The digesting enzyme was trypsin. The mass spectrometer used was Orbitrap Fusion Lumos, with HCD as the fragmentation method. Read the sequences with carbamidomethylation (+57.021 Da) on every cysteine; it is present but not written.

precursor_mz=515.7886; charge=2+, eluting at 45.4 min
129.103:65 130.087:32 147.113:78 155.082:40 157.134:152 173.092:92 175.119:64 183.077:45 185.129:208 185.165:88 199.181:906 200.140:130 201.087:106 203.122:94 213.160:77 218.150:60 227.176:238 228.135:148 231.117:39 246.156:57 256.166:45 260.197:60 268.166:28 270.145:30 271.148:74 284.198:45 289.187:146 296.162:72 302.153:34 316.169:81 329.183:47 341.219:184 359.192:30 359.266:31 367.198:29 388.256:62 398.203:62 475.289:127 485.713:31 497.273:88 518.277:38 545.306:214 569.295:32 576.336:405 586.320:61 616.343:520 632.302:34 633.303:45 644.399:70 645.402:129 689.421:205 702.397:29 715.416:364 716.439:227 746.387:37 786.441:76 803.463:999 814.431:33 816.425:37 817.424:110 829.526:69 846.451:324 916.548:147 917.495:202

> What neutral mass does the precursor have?
(m/z − 1.00728) × 2 = 1029.563 Da.

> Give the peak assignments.
y1+ (175.12); y2+ (246.16); y5+ (545.31); y6+ (616.34); y7+ (715.42); y8+ (846.45); y9+ (917.50); b2+ (185.13); b3+ (316.17); a2+ (157.13); int. VAG (228.14); int. AMV (302.15)

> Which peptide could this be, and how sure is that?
{"IAMVAGELAR": "99%"}
Further peaks fit a co-eluting peptide: IINITSVAAK [z=2] - y1+ (147.11); y2+ (218.15); b2+ (227.18); y3+ (289.19); b3+ (341.22); y4+ (388.26); y5+ (475.29); y6+ (576.34); y7+ (689.42); y8+ (803.46); y9+ (916.55)